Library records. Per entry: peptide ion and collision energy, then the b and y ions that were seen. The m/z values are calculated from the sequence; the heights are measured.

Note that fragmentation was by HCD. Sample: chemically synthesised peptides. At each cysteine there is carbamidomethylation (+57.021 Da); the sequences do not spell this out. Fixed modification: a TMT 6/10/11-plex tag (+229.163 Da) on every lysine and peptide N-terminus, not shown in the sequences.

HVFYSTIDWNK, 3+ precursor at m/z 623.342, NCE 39
233.652|0.07(b2++) 307.187|0.30(b3++) 367.229|0.47(b1)
376.276|0.55(y1) 388.718|0.26(b4++) 432.234|0.08(b5++)
466.298|0.74(b2) 482.758|0.02(b6++) 490.319|1.00(y2)
596.814|0.03(b8++) 613.366|0.90(b3) 676.398|0.56(y3)
776.429|0.37(b4) 791.425|0.72(y4) 863.461|0.13(b5)
904.509|0.10(y5) 964.509|0.12(b6) 1005.557|0.03(y6)
1092.589|0.02(y7) 1192.620|0.13(b8)

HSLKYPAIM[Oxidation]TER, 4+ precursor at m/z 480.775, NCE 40
175.119|0.50(y1) 184.118|0.07(b1++) 227.634|0.12(b2++)
284.176|0.05(b3++) 304.162|0.11(y2) 308.873|0.37(b4+++)
363.227|0.05(b5+++) 367.229|0.31(b1) 395.578|0.03(b6+++)
405.209|0.20(y3) 417.213|0.02(y7++) 454.261|0.36(b2)
462.805|1.00(b4++) 544.337|0.55(b5++) 552.245|0.17(y4)
567.345|0.07(b3) 592.863|0.07(b6++) 628.382|0.21(b7++)
665.329|0.09(y5) 736.366|0.05(y6) 833.419|0.05(y7)

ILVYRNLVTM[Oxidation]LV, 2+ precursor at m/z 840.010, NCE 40
118.086|0.03(y1) 231.170|0.20(y2) 343.254|1.00(b1)
456.338|0.52(b2) 494.811|0.30(b6++) 551.353|0.32(b7++)
555.407|0.58(b3) 600.887|0.37(b8++) 651.411|0.57(b9++)
718.470|0.22(b4) 724.928|0.09(b10++) 988.614|0.07(b6)
1101.698|0.08(b7) 1200.767|0.11(b8) 1301.814|0.10(b9)

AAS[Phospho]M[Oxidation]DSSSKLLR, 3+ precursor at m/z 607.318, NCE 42
175.119|0.73(y1) 288.203|0.06(y2) 301.207|0.26(b1)
372.244|0.16(b2) 379.776|0.08(y4++) 401.287|0.04(y3)
423.292|0.12(y5++) 466.808|0.10(y6++) 510.324|1.00(y7++)
567.838|0.10(y8++) 932.609|0.01(y6) 1019.641|0.01(y7)

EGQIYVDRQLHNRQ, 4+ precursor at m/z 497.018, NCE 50
147.076|0.08(y1) 277.643|0.04(y4++) 303.178|0.09(y2)
334.185|0.02(y5++) 359.213|0.78(b1) 398.215|0.12(y6++)
416.234|0.91(b2) 417.220|0.32(y3) 476.265|0.10(y7++)
533.779|0.04(y8++) 544.293|1.00(b3) 554.279|0.24(y4)
583.313|0.08(y9++) 657.377|0.10(b4) 664.845|0.04(y10++)
667.363|0.14(y5) 795.422|0.08(y6) 820.440|0.02(b5)

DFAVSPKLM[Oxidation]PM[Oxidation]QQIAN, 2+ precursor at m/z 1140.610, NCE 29
345.197|0.36(b1) 492.266|0.17(b2) 563.303|0.48(b3)
658.903|0.09(b8++) 662.371|0.77(b4) 732.420|0.47(b9++)
749.403|0.61(b5) 817.387|0.31(y7) 854.464|0.15(b11++)
918.494|0.62(b12++) 968.515|0.10(y15++) 982.523|0.76(b13++)
1039.065|1.00(b14++) 1074.583|0.82(b15++) 1203.714|0.17(b7)
1316.798|0.27(b8) 1463.833|0.31(b9) 1531.817|0.07(y11)
1618.849|0.15(y12)